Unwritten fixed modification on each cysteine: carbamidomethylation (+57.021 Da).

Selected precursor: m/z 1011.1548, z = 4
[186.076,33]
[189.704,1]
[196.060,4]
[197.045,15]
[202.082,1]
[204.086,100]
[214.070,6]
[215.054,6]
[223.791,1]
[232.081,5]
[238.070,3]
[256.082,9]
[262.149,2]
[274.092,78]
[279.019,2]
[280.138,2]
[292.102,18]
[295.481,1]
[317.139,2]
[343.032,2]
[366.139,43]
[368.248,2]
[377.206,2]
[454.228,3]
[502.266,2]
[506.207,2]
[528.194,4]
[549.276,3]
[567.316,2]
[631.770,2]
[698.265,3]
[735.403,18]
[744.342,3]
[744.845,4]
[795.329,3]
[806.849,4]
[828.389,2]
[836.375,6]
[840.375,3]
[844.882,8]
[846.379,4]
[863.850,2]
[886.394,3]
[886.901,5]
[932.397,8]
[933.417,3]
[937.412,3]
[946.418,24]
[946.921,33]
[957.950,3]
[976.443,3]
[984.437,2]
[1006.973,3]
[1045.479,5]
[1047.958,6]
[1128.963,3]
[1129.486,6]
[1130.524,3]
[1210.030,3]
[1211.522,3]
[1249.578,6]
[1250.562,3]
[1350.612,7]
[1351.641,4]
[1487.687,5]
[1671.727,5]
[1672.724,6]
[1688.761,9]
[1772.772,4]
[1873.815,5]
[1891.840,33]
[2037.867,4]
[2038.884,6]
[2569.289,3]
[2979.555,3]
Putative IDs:
1. SN[Glycan:HexNAc4Hex5Fuc1NeuAc2]HTGFLHMDCEIK selected as M+2: good, 90%
PTMs: an N-glycan of composition HexNAc4Hex5Fuc1NeuAc2 on N2 | Theoretical neutral mass: 4038.5750 Da | Measured neutral mass: 4040.590 Da (M+2 peak) | Stretches of unproven order: S1-N2, G5-F6, M9-D10, C11-K14
Labelled peaks:
186.076 → ox HexNAc-H2O
202.082 → b2
204.086 → ox HexNAc
274.092 → ox NeuAc-H2O
292.102 → ox NeuAc
366.139 → ox HexHexNAc
528.194 → ox Hex2HexNAc
549.276 → y4
744.342 → y12^2+
744.845 → y12^2+ isotope
795.329 → y6
844.882 → Y0^2+
932.397 → y7
946.418 → Y1^2+
946.921 → Y1^2+ isotope
1045.479 → y8
1047.958 → Y2^2+
1128.963 → Y3^2+
1210.030 → Y4^2+
1249.578 → y10
1350.612 → y11
1487.687 → y12
1688.761 → Y0
1891.840 → Y1
2037.867 → Y1+Fuc
2038.884 → Y1+Fuc isotope

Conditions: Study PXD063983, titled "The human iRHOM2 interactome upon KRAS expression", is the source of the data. The analysed material came from Homo sapiens. Sample details: material: cells (anti-HA immunoprecipitate); genotype: HA-iRhom2 wild type; treatment: KRAS G12V expression; medium: DMEM high glucose with 10% FBS; extract: anti-HA pull-down, on-bead tryptic digest. Protease used: trypsin. Peptides were fragmented with HCD and the spectra were recorded on Q Exactive.